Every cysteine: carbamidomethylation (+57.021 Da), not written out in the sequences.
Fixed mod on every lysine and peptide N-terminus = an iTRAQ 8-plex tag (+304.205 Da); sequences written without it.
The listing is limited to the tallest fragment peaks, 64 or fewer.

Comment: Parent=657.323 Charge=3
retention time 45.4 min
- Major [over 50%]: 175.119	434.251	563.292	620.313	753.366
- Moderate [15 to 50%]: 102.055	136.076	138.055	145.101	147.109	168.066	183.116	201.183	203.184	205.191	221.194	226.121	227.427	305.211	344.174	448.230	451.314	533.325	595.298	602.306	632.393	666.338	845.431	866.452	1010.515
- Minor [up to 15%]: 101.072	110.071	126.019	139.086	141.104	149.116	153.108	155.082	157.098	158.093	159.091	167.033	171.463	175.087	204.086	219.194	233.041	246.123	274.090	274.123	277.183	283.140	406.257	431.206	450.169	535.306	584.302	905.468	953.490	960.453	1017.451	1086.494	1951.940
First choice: EEGPQDGSLSAFSWR
Certainty: almost certain
Mods: only the fixed ones
Bonds covered: 12 of 14
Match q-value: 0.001
Stretches of unproven order: P4-Q5, S13-W14
Peak identities: 175.119 = y1, 448.230 = y3, 595.298 = y4, 666.338 = y5, 753.366 = y6, 866.452 = y7, 953.490 = y8, 1010.515 = y9, 434.251 = b1, 563.292 = b2, 620.313 = b3, 845.431 = b5, 960.453 = b6, 158.093 = y1-NH3, 344.174 = y2-NH3, 431.206 = y3-NH3, 602.306 = b3-H2O, 1086.494 = b8-H2O, 406.257 = a1, 535.306 = a2, 155.082 = GP internal, 226.121 = PQ internal, 283.140 = GPQ internal, 101.072 = Imm-Q, 102.055 = Imm-E, 159.091 = Imm-W, 305.211 = tag ion

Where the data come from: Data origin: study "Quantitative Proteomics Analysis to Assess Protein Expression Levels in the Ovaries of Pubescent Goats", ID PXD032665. Sample: Capra hircus. Sample conditions: strain: Anhui white goat; material: ovary; itraq mix: prepubertal and pubertal ovaries. Proteins were digested with trypsin. The instrument in this experiment was Q Exactive HF.